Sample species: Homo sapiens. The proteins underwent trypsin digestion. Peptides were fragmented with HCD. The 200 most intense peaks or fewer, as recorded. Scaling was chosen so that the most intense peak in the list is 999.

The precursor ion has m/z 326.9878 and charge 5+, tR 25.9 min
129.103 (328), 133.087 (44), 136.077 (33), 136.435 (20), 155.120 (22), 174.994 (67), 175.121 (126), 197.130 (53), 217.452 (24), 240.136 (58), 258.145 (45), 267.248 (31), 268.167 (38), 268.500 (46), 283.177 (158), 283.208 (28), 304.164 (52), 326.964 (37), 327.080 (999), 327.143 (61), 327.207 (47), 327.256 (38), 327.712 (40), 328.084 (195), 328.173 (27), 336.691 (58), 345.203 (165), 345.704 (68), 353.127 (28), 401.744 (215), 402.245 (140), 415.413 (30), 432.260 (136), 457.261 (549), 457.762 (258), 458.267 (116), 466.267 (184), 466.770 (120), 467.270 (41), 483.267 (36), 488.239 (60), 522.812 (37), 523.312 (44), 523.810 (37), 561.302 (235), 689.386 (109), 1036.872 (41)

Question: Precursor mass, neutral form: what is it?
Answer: 1629.903 Da, which is the difference m/z − 1.00728 multiplied by 5.

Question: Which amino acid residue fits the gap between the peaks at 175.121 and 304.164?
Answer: Here the gap is 129.043, a match for glutamate (E) with its residue mass of 129.043.

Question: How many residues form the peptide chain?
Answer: The peptide has 13 residues.

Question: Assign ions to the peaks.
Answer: y1 +R (175.121), y2 +E (304.164), y3 +K (432.260), y4 +E (561.302), y5++ +K (345.203), y6++ +L (401.744), y6+++ (268.167), y7++ +E (466.267), y8++ +L (522.812), y5-NH3++ (336.691), y7-H2O++ (457.261), internal KE-H2O (240.136), internal KE (258.145), internal KETE (488.239), y5++ iso1 (345.704), y6++ iso1 (402.245), y7-H2O++ iso1 (457.762), y7-H2O++ iso2 (458.267), y7++ iso1 (466.770), y7++ iso2 (467.270), y8++ iso1 (523.312), y8++ iso2 (523.810)

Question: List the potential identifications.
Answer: {"VKETELELKEKER": 0.99}

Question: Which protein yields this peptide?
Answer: Septin-8 (SEPTIN8, Q92599), residues 352 to 364.

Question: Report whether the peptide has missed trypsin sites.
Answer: 3, located after K2, K9 and K11.

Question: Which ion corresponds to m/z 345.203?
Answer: At m/z 345.203: y5++, corresponding to the last 5 residues (KEKER), charge 2+.

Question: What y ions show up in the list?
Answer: y1, y2, y3, y4, y5, y6, y7 and y8.